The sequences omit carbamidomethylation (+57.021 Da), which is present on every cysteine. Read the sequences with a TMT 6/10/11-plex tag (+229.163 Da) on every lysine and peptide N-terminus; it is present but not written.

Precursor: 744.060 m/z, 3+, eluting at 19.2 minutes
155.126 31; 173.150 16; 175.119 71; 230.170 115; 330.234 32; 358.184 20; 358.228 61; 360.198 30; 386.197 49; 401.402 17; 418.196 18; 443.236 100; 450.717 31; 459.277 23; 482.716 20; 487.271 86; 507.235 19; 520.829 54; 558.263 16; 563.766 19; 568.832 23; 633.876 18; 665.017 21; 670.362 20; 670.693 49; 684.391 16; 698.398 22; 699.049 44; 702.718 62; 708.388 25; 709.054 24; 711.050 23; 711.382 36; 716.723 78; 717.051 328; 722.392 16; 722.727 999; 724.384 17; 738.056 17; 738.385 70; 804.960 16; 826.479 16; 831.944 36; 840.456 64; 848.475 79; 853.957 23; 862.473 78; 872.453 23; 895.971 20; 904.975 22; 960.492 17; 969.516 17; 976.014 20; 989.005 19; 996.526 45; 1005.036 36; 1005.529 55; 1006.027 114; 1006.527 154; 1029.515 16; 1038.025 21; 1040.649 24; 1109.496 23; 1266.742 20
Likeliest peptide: QEPVKPEEGRDM[Oxidation]ANR
Estimated probability: 0.99
Matched intensity: 57% | Backbone bonds with an ion: 9 of 14 | Protein: Transforming protein RhoA (Rhoa, P61589) | Location: 136-150 | Organism: Rattus norvegicus | Neutral mass: 2229.158 Da | Order not shown by the fragments: P3-K5, P6-E7, G9-R10, A13-N14
Fragment matches: [(175.12, "y1"), (230.17, "whole tag"), (330.23, "a1"), (358.23, "b1"), (360.20, "y3"), (386.20, "y7-CH4SO++"), (418.20, "y7++"), (443.24, "y4-CH4SO"), (450.72, "y8-CH4SO++"), (459.28, "a2"), (482.72, "y8++"), (487.27, "b2"), (507.24, "y4"), (520.83, "b5++"), (558.26, "y5-CH4SO"), (633.88, "b7++"), (698.40, "b8++"), (722.73, "parent-CH4SO+++"), (738.06, "parent-H2O+++"), (738.39, "parent-NH3+++"), (804.96, "b10++"), (840.46, "y13-CH4SO++"), (853.96, "b11-NH3++"), (862.47, "b11++"), (872.45, "y13++"), (1040.65, "b5"), (1266.74, "b7")]

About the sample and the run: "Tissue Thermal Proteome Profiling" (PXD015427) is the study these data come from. The sample derives from Rattus norvegicus. Proteolytic enzyme: trypsin. For these measurements the instrument was Q Exactive and fragmentation was done by HCD.